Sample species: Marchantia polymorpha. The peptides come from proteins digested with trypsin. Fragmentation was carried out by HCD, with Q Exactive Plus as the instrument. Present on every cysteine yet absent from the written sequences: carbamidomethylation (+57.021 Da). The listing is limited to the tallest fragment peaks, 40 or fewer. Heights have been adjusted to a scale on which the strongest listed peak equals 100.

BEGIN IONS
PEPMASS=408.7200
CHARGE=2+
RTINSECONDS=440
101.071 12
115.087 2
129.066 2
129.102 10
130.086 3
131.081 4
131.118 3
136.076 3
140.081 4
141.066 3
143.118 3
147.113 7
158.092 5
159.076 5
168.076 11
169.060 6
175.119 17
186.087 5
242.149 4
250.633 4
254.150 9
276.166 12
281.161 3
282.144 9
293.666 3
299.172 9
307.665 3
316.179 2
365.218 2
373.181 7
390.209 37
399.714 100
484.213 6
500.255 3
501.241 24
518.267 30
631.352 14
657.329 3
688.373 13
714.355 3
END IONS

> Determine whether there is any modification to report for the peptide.
No modifications to list.

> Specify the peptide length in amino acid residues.
The peptide has 7 residues.

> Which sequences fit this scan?
QGLQNTR
Probability correct: 99%

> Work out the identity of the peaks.
- 101.071: a1+
- 158.092: a2+
- 168.076: b2-H2O+
- 169.060: b2-NH3+
- 175.119: y1+
- 186.087: b2+
- 242.149: LQ internal
- 250.633: y4-H2O++
- 276.166: y2+
- 281.161: b3-H2O+
- 282.144: b3-NH3+
- 299.172: b3+
- 307.665: y5-NH3++
- 316.179: y5++
- 373.181: y3-NH3+
- 390.209: y3+
- 399.714: prec-H2O++
- 500.255: y4-H2O+
- 501.241: y4-NH3+
- 518.267: y4+
- 631.352: y5+
- 688.373: y6+

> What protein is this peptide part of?
starch synthase (AXG93_3384s1460, A0A176WH60), residues 352 to 358.

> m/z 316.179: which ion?
The ion at m/z 316.179 is y5++, corresponding to the last 5 residues (LQNTR), charge 2+.